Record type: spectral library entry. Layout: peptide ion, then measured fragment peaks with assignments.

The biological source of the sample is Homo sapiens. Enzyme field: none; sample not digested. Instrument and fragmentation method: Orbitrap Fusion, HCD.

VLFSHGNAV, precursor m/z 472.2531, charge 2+
84.081  13
86.096  100 imm(L/I)
87.055  8 imm(N)
110.071  27 imm(H)
118.086  13 y1
120.081  7 imm(F)
129.102  19
132.102  8
143.118  4
157.134  41
172.072  3 int. GN
173.129  9
185.129  20
185.165  60 a2
189.124  6 y2
195.088  5 int. HG
201.124  4
213.160  33 b2
225.098  7 int. SH
225.645  3
242.150  3
242.187  3
259.104  10
260.161  3
274.172  3
309.131  3 int. HGN
336.146  3
344.194  3
354.156  4 int. FSH-H2O
365.193  3
365.695  4
372.167  4 int. FSH
372.188  4
380.168  3 int. HGNA
386.717  7
388.256  5
399.717  4
406.736  4
413.715  8 b8 2+
463.248  4 p-H2O 2+
463.277  7
463.742  5 p-NH3 2+
497.247  7 y5
543.232  4
584.279  6 y6
614.270  9
615.290  5
616.294  8
628.341  6
672.404  5
713.340  4 y7-H2O
714.322  7 y7-NH3
727.356  3
728.374  6
729.378  13
730.381  18
731.347  48 y7
742.411  5
743.285  4
755.383  6 b7
759.436  30
812.462  7
826.421  13 b8
844.431  8 y8
Confidence in the match: 0.99

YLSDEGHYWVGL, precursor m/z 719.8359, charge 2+
110.071  26 imm(H)
120.081  14
129.102  39
130.065  10
132.102  12 y1
136.076  100 imm(Y)
143.118  13
159.091  10 imm(W)
173.484  14
189.123  26 y2
199.181  5
249.160  60 a2
277.155  19 b2
288.192  10 y3
498.195  17
526.190  16
562.245  5
577.321  5
611.780  7
625.779  29 b10 2+
639.181  6
645.014  5
654.290  16 b11 2+
661.257  9
678.114  5
682.974  5
685.084  5
685.887  5
687.018  5
689.253  21
691.271  11
692.172  5
692.304  8
692.470  8
695.200  5
700.633  5
705.756  6
710.315  6
710.831  12 p-H2O 2+
712.698  6
713.144  5
714.725  10
715.679  5
716.166  5
722.483  5
726.966  7
732.476  5
740.966  9
749.223  7
758.900  6
774.341  5 a7
789.270  5
802.337  14 b7
804.029  5
847.337  9
849.960  5
875.331  19
965.399  14 b8
974.399  22
1121.497  5
1151.479  27 b9
1162.516  33 y10
1250.547  27 b10
1307.567  5 b11
Confidence in the match: 0.99

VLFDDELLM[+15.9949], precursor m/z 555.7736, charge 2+
84.045  7 imm(E-H2O)
84.081  25
86.094  5
86.097  49 imm(L/I)
102.056  4 imm(E)
110.072  5
120.082  23 imm(F)
129.103  23
130.051  3
132.103  3
136.077  5
149.028  7
166.042  3
166.046  7
166.055  100 y1
173.478  3
185.167  34 a2
213.162  22 b2
215.141  8 y2-CH4SO
231.063  6 int. DD
233.167  4
245.079  6 int. DE
263.105  4 int. FD
279.140  31 y2
358.165  7 int. DEL
360.107  12 int. DDE
376.191  3 int. LFD
378.134  11 int. FDD
392.225  7 y3
473.194  6 int. DDEL
475.259  3 b4
489.168  2
491.219  3 int. LFDD
507.179  5 int. FDDE
535.625  2
539.115  2
543.317  3
546.776  3 p-H2O 2+
565.630  3
568.635  3
569.180  4
575.245  4
586.280  6
590.288  3 b5
592.268  3
620.263  10
685.349  3
688.326  3
705.352  4
715.339  2
719.333  9 b6
733.347  11
751.322  3 y6
787.395  3
798.433  3
804.425  3 a7
814.407  4 b7-H2O
832.418  23 b7
834.397  3 y7-CH4SO
846.431  3
898.396  23 y7
917.508  3 a8
927.494  4 b8-H2O
945.503  34 b8
Confidence in the match: 0.99

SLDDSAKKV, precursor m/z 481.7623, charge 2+
84.044  2
84.081  17 imm(K-NH3)
86.096  23 imm(L/I)
86.265  3
87.055  12
88.039  2 imm(D)
101.071  3
114.091  6
118.086  5 y1
128.107  5
129.102  51
143.118  2
159.113  95
173.128  100 a2
173.480  3
185.056  2
187.108  30
200.139  8
201.123  19 b2
203.066  2
219.134  3
229.118  2
229.155  2 y2-NH3
231.061  5
246.181  8 y2
256.093  3
257.197  5
268.140  2
300.083  8 int. DDS-H2O
302.135  5
316.150  3 b3
318.093  5 int. DDS
371.120  4
374.276  5 y3
375.235  4
379.694  3
381.703  4 y7 2+
388.699  4
389.131  2 int. DDSA
423.212  3
432.228  4
438.245  3 y8 2+
443.235  2
445.314  2 y4
472.744  18
503.294  9
532.346  7 y5
558.264  3
562.295  3
604.341  5
643.352  4
645.321  9
647.373  8 y6
659.312  2
661.363  32
663.331  3
677.321  4
744.380  4
758.380  10
762.399  33 y7
776.389  92
792.379  2
845.422  3
863.445  3
Confidence in the match: 0.99

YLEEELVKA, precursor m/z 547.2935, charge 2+
84.044  7 imm(E-H2O)
84.081  12 imm(K-NH3)
86.096  35 imm(L/I)
91.054  4
101.071  3
102.055  6 imm(E)
118.086  3
119.049  4
120.081  3
129.102  33
136.076  100 imm(Y)
138.055  4
161.092  7
173.128  4
197.128  4
201.123  5 y2-NH3
215.139  5 int. LE-CO
218.150  20 y2
219.080  4
226.155  2
228.171  3 int. VK
229.118  2
231.098  2 int. EE-CO
241.082  9 int. EE-H2O
243.134  9 int. LE
249.160  57 a2
259.092  10 int. EE
277.155  25 b2
317.218  4 y3
354.166  2 int. LEE-H2O
370.124  6 int. EEE-H2O
372.176  5 int. LEE
388.135  10 int. EEE
406.197  6 b3
430.302  3 y4
457.717  3
466.723  2
483.208  4
488.274  3
493.236  9
501.219  7 int. LEEE
502.768  6 b8 2+
537.786  4
538.290  5 p-H2O 2+
559.344  3 y5
600.287  5
685.423  3
686.426  7
688.386  8 y6
718.307  3
777.363  3 b6
798.458  2
799.420  5 y7-H2O
815.467  4
816.470  7
817.428  48 y7
831.391  2
860.452  3
864.417  2
876.432  12 b7
894.428  4
930.511  10 y8
932.436  4
975.537  2
Confidence in the match: 0.99

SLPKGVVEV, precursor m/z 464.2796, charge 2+
80.825  3
84.044  9 imm(E-H2O)
84.081  20 imm(K-NH3)
86.096  33 imm(L/I)
87.055  7
99.092  3
102.055  12 imm(E)
115.087  3
118.086  46 y1
120.081  2
128.107  3
129.102  20 int. GV-CO
143.118  3
157.097  2 int. GV
157.134  11
173.128  100 a2
173.481  3
183.113  13 b2-H2O
183.149  3
185.128  5
201.123  41 b2
226.155  16 int. PK
229.118  33 y2-H2O
247.129  8 y2
256.166  4 int. GVV
283.177  6 int. PKG
285.192  2 int. KGV
291.684  2 b6 2+
302.171  2
305.682  5
313.187  7
346.197  2 y3
354.250  8
355.216  2 y7-H2O 2+
359.029  3
361.027  10
364.221  39 y7 2+
382.245  12 int. PKGV
384.261  4 int. KGVV
385.209  3 int. GVVE
405.740  9 b8 2+
412.256  3
431.087  5
442.267  3
447.119  8
449.551  4
453.318  8
455.274  2 p-H2O 2+
481.313  22 int. PKGVV
483.293  4 b5
493.277  3
511.288  5
513.304  3
545.341  2
566.286  3
582.362  16 b6
592.346  3
610.356  37 int. PKGVVE
630.382  3 y6
681.430  20 b7
709.425  6 y7-H2O
727.435  89 y7
743.430  10
810.472  37 b8
Confidence in the match: 0.99